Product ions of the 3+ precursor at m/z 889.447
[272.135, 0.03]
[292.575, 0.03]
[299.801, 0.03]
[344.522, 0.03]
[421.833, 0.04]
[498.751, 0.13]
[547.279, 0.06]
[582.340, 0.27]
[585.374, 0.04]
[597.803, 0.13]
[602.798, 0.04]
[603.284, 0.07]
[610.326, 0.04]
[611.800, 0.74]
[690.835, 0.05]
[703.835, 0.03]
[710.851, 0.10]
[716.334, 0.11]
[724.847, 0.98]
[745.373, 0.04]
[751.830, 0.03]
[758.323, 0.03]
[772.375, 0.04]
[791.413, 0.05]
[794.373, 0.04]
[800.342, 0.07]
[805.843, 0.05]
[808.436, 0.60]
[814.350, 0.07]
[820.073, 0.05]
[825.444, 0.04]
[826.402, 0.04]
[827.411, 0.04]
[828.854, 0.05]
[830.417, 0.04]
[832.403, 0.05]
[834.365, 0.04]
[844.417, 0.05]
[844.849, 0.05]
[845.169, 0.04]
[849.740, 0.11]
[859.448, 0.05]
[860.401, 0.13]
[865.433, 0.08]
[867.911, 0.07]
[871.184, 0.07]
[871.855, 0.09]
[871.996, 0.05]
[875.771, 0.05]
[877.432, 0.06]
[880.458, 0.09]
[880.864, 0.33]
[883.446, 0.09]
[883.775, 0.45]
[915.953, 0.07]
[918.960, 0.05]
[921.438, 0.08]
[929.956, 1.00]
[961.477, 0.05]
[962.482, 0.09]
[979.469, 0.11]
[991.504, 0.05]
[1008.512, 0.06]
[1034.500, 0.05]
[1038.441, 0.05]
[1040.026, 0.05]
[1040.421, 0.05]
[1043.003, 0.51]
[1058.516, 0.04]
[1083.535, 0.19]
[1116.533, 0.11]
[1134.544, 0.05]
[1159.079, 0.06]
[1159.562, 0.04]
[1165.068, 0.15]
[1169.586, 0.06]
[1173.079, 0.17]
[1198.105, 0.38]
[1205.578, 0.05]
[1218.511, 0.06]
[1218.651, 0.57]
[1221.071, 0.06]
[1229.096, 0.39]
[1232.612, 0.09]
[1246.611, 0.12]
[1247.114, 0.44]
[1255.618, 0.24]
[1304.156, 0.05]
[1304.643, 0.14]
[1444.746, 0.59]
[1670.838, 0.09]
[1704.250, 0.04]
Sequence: RDGGAAASGPRPEPEPLAEPEFIFR
How sure: confident
PTMs: none
Molecular formula: C118H180N34O37
Calculated mass: 2665.3249 Da
Share of listed intensity explained: 65%
Backbone bonds with an ion: 14 of 24
Order not fixed by the main ion series: G4-R11, P14-E15, P16-L17, P20-E21
Marked peaks: 582.340 is y4, 808.436 is y6, 1008.512 is y8, 1218.651 is y10, 1444.746 is y12, 1670.838 is y14, 1169.586 is y22++, 1198.105 is y23++, 1255.618 is y24++, 272.135 is b2, 498.751 is b11++, 547.279 is b12++, 611.800 is b13++, 724.847 is b15++, 865.433 is b18++, 929.956 is b19++, 1043.003 is b21++, 1116.533 is b22++, 1173.079 is b23++, 1246.611 is b24++, 791.413 is y6-NH3, 827.411 is y14-NH3++, 1247.114 is y24-NH3++, 979.469 is b11-NH3, 602.798 is b13-H2O++, 603.284 is b13-NH3++, 716.334 is b15-NH3++, 921.438 is b19-NH3++, 883.446 is precursor-H2O+++, 883.775 is precursor-NH3+++

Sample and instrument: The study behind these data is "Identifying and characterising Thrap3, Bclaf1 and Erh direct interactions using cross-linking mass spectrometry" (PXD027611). Source organism: Mus musculus. Proteolysis: trypsin. Precursors were fragmented using CID; instrument: Orbitrap Fusion Lumos.